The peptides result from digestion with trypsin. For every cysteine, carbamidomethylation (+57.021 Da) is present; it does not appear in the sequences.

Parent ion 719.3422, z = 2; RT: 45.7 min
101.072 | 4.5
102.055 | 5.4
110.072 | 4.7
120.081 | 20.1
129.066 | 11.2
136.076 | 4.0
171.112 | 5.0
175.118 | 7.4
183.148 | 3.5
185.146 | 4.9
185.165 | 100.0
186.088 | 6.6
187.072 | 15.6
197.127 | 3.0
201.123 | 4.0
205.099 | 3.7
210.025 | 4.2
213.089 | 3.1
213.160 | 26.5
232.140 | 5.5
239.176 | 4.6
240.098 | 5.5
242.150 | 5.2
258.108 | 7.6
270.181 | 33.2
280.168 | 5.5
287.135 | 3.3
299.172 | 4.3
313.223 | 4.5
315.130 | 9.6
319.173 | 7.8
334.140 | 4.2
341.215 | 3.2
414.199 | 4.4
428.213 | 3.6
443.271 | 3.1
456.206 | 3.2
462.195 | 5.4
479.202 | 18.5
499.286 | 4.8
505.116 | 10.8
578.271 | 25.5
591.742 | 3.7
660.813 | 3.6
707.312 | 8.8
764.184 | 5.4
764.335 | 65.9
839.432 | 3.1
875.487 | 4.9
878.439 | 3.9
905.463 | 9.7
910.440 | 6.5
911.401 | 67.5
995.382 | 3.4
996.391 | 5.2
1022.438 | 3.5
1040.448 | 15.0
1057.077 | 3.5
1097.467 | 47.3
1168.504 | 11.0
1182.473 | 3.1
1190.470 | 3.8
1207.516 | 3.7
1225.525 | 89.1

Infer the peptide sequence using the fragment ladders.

Precursor m/z 719.3422, charge 2+, neutral mass 1436.670 Da.

y series, C-terminal residue first, counted from water plus a proton (19.018):
y1 175.118: +156.100 = R
y2 232.140: +57.022 = G
y3 319.173: +87.033 = S
y4 479.202: +160.029 = C(+57.02)
y5 578.271: +99.069 = V
y6 707.312: +129.041 = E
y7 764.335: +57.023 = G
y8 911.401: +147.066 = F
y9 1040.448: +129.047 = E
y10 1097.467: +57.019 = G
y11 1168.504: +71.037 = A
y12 1225.525: +57.021 = G
The whole peptide (MH+) lies 212.15 above the last y ion, matching a gap consistent with L/I + V

The b series goes from the N-terminus, and its starting value is a proton (1.007):
b2 213.160: +212.153 = a gap consistent with L/I + V
b3 270.181: +57.021 = G
b4 341.215: +71.034 = A

Combined: <gap 212.153>GAGEFGEVCSGR. These steps give only the mass of each gap.

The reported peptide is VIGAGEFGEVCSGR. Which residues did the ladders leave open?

212.153 = VI (calculated 212.152)
Total: 1436.672 Da calculated, 1436.670 Da from the precursor.

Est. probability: 0.99
What each peak is: {"internal GA-CO": 101.07, "imm. E": 102.06, "imm. F": 120.08, "internal GA": 129.07, "internal IG": 171.11, "y1": 175.12, "a2": 185.17, "internal GAG": 186.09, "internal GE": 187.07, "internal FG": 205.10, "b2": 213.16, "y2": 232.14, "internal AGE-H2O": 240.10, "internal IGA": 242.15, "internal AGE": 258.11, "b3": 270.18, "internal IGAG": 299.17, "a4": 313.22, "internal GAGE": 315.13, "y3": 319.17, "internal GEF": 334.14, "b4": 341.22, "y8^2": 456.21, "y4": 479.20, "y5": 578.27, "y6": 707.31, "y7": 764.34, "y8": 911.40, "y9-H2O": 1022.44, "y9": 1040.45, "y10": 1097.47, "y11": 1168.50, "y12-H2O": 1207.52, "y12": 1225.53}